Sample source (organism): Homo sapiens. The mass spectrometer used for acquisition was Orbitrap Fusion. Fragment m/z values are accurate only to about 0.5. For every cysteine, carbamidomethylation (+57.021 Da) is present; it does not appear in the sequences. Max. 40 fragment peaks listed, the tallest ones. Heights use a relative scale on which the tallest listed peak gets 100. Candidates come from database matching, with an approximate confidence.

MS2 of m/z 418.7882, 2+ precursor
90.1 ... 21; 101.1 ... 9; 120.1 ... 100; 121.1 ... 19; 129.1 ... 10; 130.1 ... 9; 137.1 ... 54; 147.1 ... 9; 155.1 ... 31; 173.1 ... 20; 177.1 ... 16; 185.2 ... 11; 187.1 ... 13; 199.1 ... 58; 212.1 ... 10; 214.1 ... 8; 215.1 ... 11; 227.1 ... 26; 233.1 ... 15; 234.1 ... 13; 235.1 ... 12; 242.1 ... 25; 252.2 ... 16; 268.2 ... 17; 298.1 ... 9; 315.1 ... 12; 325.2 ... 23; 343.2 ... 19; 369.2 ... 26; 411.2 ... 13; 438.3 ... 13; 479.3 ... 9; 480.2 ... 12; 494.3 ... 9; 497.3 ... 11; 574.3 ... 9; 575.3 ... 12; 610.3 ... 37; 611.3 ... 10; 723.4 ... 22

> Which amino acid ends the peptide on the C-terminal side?
K, lysine.

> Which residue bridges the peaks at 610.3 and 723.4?
They sit 113.1 apart, and that matches leucine or isoleucine (L/I) (residue mass 113.1).

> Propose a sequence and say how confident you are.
{"ILLQTIK[+8.0142]": 0.98}

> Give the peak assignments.
y1-H2O = 137.1, y1 = 155.1, a2 = 199.1, b2 = 227.1, y2 = 268.2, y3 = 369.2, y4-H2O = 479.3, y4-NH3 = 480.2, y4 = 497.3, y5 = 610.3, y5 isotope = 611.3, y6 = 723.4